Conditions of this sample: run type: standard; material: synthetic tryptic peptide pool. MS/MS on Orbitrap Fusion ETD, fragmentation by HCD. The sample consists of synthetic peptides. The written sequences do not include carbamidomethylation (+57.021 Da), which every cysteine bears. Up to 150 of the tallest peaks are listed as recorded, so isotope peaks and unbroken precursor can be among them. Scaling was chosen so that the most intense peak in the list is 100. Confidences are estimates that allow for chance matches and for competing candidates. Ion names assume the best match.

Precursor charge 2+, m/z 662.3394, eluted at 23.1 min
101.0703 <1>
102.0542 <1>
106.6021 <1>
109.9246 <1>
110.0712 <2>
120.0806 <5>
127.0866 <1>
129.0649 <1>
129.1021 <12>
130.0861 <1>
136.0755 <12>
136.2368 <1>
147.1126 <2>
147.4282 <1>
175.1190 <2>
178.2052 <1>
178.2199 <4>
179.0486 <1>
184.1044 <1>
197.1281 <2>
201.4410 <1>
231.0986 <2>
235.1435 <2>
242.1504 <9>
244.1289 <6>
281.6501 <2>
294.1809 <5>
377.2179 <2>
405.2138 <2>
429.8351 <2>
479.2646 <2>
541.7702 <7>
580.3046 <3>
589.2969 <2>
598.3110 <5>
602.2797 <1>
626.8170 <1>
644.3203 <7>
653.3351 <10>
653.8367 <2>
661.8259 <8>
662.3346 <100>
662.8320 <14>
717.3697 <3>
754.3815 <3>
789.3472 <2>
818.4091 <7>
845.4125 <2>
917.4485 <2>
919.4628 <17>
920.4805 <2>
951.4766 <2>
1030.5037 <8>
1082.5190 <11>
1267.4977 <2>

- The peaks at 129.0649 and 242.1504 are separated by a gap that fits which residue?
  The interval measures 113.0855 and matches leucine or isoleucine (L/I), residue mass 113.0841.

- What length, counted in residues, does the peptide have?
  The peptide is 12 residues long.

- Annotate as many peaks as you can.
  y2+ +KF = 294.1809, y4+ +GQ = 479.2646, y5+ +T = 580.3046, y6+ +H = 717.3697, y7+ +T = 818.4091, y8+ +T = 919.4628, y9+ +Y = 1082.5190, y9++ = 541.7702, y10++ +L = 598.3110, y11++ +G = 626.8170, b2+ +AG = 129.0649, b3+ +L = 242.1504, b4+ +Y = 405.2138, b8+ = 845.4125, b10+ +GQ = 1030.5037, b6-H2O+ = 589.2969, a2+ = 101.0703, a4+ = 377.2179, prec-H2O++ = 653.3351, prec++ = 662.3346, imm(H) = 110.0712, imm(F) = 120.0806, imm(Y) = 136.0755, prec-H2O++ iso1 = 653.8367, prec++ iso1 = 662.8320, y8+ iso1 = 920.4805

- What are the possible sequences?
  AGLYTTHTGQKF
Conf.: 0.99
Next best: none

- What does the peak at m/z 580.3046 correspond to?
  The peak at m/z 580.3046 is y5+: the last 5 residues (TGQKF), charge 1+.

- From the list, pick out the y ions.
  y2, y4, y5, y6, y7, y8, y9, y10 and y11.

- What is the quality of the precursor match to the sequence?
  Taking 662.3382 as the calculated m/z, the error equals +1.8 ppm.